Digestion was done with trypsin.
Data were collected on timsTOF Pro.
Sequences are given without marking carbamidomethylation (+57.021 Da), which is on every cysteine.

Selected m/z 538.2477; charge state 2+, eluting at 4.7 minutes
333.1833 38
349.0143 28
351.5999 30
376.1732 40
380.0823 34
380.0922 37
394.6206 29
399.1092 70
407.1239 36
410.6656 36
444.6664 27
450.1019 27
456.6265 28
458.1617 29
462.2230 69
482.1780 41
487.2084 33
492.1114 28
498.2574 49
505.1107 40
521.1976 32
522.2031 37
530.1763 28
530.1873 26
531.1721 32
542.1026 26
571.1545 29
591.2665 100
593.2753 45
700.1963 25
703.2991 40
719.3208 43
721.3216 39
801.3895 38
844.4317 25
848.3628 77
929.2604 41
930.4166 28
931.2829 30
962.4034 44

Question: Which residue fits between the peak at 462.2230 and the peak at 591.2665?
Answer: A difference of 129.0435 is observed; it matches glutamate (E), residue mass 129.0426.

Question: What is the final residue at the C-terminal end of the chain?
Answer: R, arginine.

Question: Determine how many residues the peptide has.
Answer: 9 residues long.

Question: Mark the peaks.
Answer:
y3	333.1833
y4	462.2230
y5	591.2665
y6	719.3208
y7	848.3628
y8	962.4034

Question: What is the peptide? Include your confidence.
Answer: LNEQEETGR, very strong

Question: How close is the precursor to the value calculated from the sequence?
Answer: The expected m/z is 538.2544, making the error -12.4 ppm.

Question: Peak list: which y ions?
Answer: y3, y4, y5, y6, y7 and y8.